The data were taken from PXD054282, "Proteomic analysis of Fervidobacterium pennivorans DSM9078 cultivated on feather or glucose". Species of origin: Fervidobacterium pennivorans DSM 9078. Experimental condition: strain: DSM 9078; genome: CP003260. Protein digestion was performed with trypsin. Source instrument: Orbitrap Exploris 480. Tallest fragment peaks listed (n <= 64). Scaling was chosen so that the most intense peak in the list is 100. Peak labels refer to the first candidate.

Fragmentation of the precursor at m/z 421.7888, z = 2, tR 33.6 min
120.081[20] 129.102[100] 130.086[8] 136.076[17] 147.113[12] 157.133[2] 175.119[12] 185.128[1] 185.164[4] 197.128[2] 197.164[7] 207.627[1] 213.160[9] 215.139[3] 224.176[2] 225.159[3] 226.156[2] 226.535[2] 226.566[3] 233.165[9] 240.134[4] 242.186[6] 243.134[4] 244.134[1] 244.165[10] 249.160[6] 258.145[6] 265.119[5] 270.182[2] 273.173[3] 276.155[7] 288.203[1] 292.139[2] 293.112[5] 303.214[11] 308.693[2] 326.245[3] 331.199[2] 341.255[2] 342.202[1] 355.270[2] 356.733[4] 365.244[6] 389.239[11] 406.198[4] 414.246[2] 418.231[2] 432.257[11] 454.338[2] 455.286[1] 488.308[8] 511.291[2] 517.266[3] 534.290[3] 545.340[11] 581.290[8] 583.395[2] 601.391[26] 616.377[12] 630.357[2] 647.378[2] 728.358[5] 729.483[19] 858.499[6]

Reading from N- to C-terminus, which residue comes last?
Lysine (K).

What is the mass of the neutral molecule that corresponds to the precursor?
The neutral mass is 841.563 Da, from (m/z − 1.00728) × 2.

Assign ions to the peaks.
147.113 (y1+), 276.155 (y2+), 389.239 (y3+), 488.308 (y4+), 601.391 (y5+), 729.483 (y6+), 365.244 (y6++), 242.186 (b2+), 355.270 (b3+), 454.338 (b4+), 129.102 (y1-H2O+), 130.086 (y1-NH3+), 258.145 (y2-H2O+), 356.733 (y6-NH3++), 224.176 (b2-H2O+), 225.159 (b2-NH3+), 326.245 (internal LVL), 341.255 (internal KLV), 342.202 (internal VLE), 455.286 (internal LVLE)

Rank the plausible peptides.
IKLVLEK
Assignment confidence: 99%
Likely co-fragmented peptide: KLYELALEKR, charge 3, m/z 421.59; its peaks: 175.119 (y1+), 303.214 (y2+), 432.257 (y3+), 534.290 (b4+), 545.340 (y4+), 616.377 (y5+), 647.378 (b5+), 858.499 (y7+)